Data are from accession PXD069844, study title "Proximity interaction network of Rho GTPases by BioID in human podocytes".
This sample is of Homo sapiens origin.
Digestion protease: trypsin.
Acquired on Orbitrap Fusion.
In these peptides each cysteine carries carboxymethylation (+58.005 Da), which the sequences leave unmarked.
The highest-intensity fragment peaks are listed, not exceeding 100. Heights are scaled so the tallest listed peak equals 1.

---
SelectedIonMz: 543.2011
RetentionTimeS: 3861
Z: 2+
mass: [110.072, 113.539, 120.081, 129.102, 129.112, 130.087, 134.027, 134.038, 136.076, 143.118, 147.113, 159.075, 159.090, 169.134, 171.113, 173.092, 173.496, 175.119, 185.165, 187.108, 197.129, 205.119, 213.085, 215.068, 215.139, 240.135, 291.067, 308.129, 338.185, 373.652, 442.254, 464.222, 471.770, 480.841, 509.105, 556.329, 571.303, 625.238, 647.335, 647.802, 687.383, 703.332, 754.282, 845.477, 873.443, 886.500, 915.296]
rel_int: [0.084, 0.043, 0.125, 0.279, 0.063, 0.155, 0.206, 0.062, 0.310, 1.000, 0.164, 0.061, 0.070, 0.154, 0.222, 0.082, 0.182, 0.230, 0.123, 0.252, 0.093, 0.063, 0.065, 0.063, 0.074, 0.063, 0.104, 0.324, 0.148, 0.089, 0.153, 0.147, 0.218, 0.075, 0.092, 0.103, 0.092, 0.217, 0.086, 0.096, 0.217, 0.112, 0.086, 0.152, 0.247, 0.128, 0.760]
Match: GICECGVCK, probability 99%
Monoisotopic mass: 1084.3875 Da
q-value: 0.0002
Protein's organism: Homo sapiens
Residues whose order the peaks leave open: G1-I2, G6-V7
Fragment assignments: 129.102 y1-H2O, 130.087 y1-NH3, 143.118 a2, 147.113 y1, 171.113 b2, 308.129 y2, 464.222 y4, 509.105 int CECG, 625.238 y5, 754.282 y6, 915.296 y7